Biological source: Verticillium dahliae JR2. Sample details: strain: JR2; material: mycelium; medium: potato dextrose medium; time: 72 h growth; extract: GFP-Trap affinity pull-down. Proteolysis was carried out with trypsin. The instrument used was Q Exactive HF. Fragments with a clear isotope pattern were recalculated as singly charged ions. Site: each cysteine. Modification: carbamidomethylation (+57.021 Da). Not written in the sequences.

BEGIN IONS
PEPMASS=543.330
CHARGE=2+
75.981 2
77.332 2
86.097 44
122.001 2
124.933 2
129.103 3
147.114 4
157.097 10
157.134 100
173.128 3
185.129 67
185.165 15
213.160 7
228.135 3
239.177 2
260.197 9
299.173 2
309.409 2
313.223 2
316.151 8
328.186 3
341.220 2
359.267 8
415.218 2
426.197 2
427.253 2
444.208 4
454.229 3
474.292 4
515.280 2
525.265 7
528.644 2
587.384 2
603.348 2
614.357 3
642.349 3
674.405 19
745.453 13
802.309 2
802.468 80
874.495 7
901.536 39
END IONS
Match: AIVGASLDVIK - near certain
Theoretical neutral mass: 1084.6492 Da
Explained intensity: 89%
Order not shown by the fragments: A1-I2
Fragment ions:
157.134  a2+
802.468  y8+
185.129  b2+
86.097  immonium L/I
901.536  y9+
674.405  y6+
185.165  IV-CO internal
745.453  y7+
157.097  VG internal
260.197  y2+
359.267  y3+
316.151  SLD internal
213.160  IV internal
474.292  y4+
147.114  y1+
129.103  y1-H2O+
328.186  LDV internal
228.135  VGA internal
415.218  SLDV internal
313.223  a4+
587.384  y5+
341.220  b4+